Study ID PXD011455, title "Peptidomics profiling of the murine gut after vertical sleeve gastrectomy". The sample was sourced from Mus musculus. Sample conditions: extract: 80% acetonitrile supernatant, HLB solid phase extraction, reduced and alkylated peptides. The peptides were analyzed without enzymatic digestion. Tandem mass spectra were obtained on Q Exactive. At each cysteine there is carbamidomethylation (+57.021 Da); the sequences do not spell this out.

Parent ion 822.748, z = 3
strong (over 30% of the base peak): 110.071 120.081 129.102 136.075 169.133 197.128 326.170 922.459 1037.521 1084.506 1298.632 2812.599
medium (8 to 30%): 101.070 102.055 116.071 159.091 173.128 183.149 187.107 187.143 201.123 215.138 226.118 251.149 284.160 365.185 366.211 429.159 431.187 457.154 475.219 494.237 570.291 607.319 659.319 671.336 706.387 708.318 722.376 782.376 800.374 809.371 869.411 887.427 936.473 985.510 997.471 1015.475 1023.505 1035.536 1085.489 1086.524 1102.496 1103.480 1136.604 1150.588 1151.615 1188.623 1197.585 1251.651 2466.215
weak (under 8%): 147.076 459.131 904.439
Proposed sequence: PVEPFTESQSLTLTDVENLHLP (0.90)
Modifications: none | Matched intensity: 56% | Order not fixed by the main ion series: P1-V2, P4-F5, S8-Q9, D15-V16, E17-L19, H20-L21
Peak labels: 116.071 [y1], 366.211 [y3], 722.376 [y6], 936.473 [y8], 1037.521 [y9], 1150.588 [y10], 1251.651 [y11], 197.128 [b2], 326.170 [b3], 570.291 [b5], 671.336 [b6], 800.374 [b7], 1015.475 [b9], 1102.496 [b10], 782.376 [b7-H2O], 869.411 [b8-H2O], 997.471 [b9-H2O], 1084.506 [b10-H2O], 1085.489 [b10-NH3], 1197.585 [b11-H2O], 1298.632 [b12-H2O], 169.133 [a2], 2466.215 [p], 173.128 [internal-SL-CO], 187.143 [internal-LT-CO], 201.123 [internal-SL], 215.138 [internal-LT], 251.149 [internal-LH], 475.219 [internal-EPFT], 494.237 [internal-ENLH], 101.070 [imm(Q)], 102.055 [imm(E)], 110.071 [imm(H)], 120.081 [imm(F)]